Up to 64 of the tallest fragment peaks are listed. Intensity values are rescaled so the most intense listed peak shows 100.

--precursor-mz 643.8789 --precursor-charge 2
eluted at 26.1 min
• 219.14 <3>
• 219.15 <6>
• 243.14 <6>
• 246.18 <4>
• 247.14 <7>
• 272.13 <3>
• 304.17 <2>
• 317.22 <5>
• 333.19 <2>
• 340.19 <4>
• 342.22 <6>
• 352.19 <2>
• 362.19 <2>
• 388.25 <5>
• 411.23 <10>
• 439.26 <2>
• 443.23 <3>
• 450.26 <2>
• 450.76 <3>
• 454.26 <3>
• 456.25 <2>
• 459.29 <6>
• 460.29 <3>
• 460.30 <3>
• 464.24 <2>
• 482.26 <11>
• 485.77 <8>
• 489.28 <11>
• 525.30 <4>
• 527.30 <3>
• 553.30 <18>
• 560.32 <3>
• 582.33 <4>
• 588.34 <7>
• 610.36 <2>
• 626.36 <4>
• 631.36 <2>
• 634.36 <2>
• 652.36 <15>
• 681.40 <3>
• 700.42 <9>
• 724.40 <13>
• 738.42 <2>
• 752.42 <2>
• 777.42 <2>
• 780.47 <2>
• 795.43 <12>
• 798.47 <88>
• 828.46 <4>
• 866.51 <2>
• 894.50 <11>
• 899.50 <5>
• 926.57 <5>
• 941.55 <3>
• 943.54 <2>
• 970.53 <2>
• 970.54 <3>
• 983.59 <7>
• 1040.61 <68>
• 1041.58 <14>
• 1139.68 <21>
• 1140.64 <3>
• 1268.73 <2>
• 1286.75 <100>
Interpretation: FVGGKPLEAAAVK
Confidence: very high, 99%
Molecular formula: C60H99N15O16; Error: +3.0 ppm; Explained intensity: 74%; Bonds covered: 11 of 12; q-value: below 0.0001; Neutral mass: 1285.743 Da; Order not shown by the fragments: P6-L7
Ions assigned:
246.18  y2
317.22  y3
388.25  y4
459.29  y5
588.34  y6
798.47  y8
926.57  y9
983.59  y10
1040.61  y11
1139.68  y12
247.14  b2
304.17  b3
489.28  b5
828.46  b8
899.50  b9
970.54  b10
485.77  b10²⁺
1041.58  b11
1140.64  b12
780.47  y8-H2O
219.15  a2
1286.75  p
243.14  internal-GGK
272.13  internal-EAA
340.19  internal-PLE
482.26  internal-PLEAA
553.30  internal-PLEAAA

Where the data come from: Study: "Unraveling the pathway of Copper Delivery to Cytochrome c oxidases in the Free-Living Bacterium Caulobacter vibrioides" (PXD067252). Sample from Caulobacter vibrioides NA1000. The sample: strain: NA1000; material: whole cells. Digested with trypsin. These spectra were measured on timsTOF Pro.